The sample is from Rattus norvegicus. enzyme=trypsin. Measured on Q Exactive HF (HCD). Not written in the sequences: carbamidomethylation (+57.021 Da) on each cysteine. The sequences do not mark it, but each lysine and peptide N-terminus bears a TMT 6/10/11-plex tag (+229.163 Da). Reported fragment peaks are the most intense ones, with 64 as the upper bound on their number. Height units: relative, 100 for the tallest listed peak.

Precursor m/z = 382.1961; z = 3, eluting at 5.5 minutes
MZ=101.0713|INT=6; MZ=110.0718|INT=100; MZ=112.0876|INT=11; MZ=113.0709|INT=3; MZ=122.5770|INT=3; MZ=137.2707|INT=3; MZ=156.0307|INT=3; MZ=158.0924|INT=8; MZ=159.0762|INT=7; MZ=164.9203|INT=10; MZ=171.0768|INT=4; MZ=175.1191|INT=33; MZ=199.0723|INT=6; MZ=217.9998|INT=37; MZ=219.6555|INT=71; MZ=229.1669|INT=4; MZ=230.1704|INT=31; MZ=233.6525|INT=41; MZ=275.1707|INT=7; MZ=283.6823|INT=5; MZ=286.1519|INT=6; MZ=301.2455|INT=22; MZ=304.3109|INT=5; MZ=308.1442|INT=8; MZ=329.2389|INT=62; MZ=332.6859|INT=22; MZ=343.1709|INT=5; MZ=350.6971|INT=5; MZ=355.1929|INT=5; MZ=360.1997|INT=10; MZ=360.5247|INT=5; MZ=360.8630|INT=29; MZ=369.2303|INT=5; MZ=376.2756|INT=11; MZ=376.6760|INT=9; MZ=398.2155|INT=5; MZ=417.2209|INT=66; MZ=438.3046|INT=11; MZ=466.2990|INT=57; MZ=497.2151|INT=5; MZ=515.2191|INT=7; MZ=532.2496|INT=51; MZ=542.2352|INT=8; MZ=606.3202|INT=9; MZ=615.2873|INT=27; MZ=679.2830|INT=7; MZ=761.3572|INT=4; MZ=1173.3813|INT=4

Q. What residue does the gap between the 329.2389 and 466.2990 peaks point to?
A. Observed 137.0601, residue mass 137.0589, matched to histidine (H).

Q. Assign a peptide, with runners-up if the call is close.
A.
* VHM(ox)DGGQR | 99%

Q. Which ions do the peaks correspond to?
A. 110.0718: immonium H, 417.2209: y4, 329.2389: b1, 466.2990: b2, 532.2496: y5, 233.6525: b2++, 175.1191: y1, 230.1704: cleaved tag, 360.8630: parent-CH4SO+++, 615.2873: y6-CH4SO, 301.2455: a1, 438.3046: a2, 112.0876: immonium R-NH3, 360.1997: y3, 158.0924: y1-NH3, 679.2830: y6, 515.2191: y5-NH3, 286.1519: y2-NH3, 101.0713: immonium Q, 343.1709: y3-NH3

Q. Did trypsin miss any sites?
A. None present.

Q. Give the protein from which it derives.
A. Papilin, proteoglycan-like sulfated glycoprotein (Papln, D3ZD40), residues 872 to 879; number of other genes with the same peptide: 1.

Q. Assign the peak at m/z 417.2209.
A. m/z 417.2209 is assigned as y4, that is, the last 4 residues (GGQR), charge 1+.

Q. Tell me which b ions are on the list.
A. b1 and b2.